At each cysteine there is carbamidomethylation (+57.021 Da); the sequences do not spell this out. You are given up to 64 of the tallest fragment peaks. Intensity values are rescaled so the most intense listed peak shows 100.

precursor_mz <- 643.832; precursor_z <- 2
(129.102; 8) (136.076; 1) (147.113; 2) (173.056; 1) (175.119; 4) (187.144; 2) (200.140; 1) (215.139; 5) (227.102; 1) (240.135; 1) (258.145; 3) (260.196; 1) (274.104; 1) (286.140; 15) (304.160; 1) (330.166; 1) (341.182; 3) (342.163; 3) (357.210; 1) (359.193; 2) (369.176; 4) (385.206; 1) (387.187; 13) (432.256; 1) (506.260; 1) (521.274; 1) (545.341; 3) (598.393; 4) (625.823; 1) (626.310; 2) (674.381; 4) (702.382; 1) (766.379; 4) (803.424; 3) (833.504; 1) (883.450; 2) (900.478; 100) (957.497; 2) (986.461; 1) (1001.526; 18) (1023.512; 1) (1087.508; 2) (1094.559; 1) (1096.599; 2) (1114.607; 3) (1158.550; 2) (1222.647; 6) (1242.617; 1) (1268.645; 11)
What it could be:
* GDLTPEELKER | 99%
Molecular formula: C54H91N15O21 | Calculated monoisotopic mass: 1285.6514 Da | Observed mass: 1285.649 Da | Residues whose order the peaks leave open: G1-D2
Assigned peaks: 173.056 -> b2+ | 175.119 -> y1+ | 187.144 -> internal LT-CO | 215.139 -> internal LT | 227.102 -> internal PE | 258.145 -> a3+ | 286.140 -> b3+ | 304.160 -> y2+ | 330.166 -> internal DLT | 359.193 -> a4+ | 369.176 -> b4-H2O+ | 387.187 -> b4+ | 432.256 -> y3+ | 545.341 -> y4+ | 674.381 -> y5+ | 803.424 -> y6+ | 883.450 -> y7-NH3+ | 900.478 -> y7+ | 1001.526 -> y8+ | 1096.599 -> y9-H2O+ | 1114.607 -> y9+

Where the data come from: Source species: Arabidopsis thaliana. Enzyme used for proteolysis: trypsin. Spectra were acquired on Q Exactive HF. The software merged each recognised isotope cluster into one peak at charge 1.